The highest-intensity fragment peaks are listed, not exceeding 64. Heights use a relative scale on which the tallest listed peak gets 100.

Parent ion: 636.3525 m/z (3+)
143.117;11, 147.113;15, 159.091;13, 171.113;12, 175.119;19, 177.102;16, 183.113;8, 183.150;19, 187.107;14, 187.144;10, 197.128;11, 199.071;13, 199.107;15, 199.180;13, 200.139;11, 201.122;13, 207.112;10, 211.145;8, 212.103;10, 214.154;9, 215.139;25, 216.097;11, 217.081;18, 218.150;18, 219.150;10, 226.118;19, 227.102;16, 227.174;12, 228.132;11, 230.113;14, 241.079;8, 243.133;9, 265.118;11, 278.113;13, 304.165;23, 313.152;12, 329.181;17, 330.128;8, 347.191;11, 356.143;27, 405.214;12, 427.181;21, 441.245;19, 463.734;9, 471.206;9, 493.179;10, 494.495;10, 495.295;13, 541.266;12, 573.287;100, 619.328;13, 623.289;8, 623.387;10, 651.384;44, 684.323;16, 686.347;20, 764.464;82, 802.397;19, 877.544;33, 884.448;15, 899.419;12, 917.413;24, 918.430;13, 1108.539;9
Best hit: KPTGGPLLLLDTQPEEAK
Confidence in the match: firm
Monoisotopic mass: 1906.0411 Da; Mass error: -2.9 ppm; Share of listed intensity explained: 49%; Bonds covered: 10 of 17; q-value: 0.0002; From protein: 26S proteasome regulatory subunit RPN2 (MMYC01_208463, A0A175VSY7); Protein positions: 1031-1048; Species: Madurella mycetomatis; Measured neutral mass: 1906.036 Da
Identified fragments: 147.11 is y1, 218.15 is y2, 347.19 is y3, 573.29 is y5, 802.40 is y7, 917.41 is y8, 441.25 is b5, 651.38 is b7, 764.46 is b8, 877.54 is b9, 200.14 is y2-H2O, 201.12 is y2-NH3, 329.18 is y3-H2O, 684.32 is y6-NH3, 899.42 is y8-H2O, 623.39 is a7, 212.10 is internal-GGP, 216.10 is internal-TGG, 313.15 is internal-PTGG, 330.13 is internal-EEA, 356.14 is internal-PEE, 427.18 is internal-PEEA

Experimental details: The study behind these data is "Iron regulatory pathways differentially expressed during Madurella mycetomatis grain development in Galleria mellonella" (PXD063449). The analysed material came from Madurella mycetomatis. Proteins were subjected to digestion with trypsin. Measured on Q Exactive (HCD).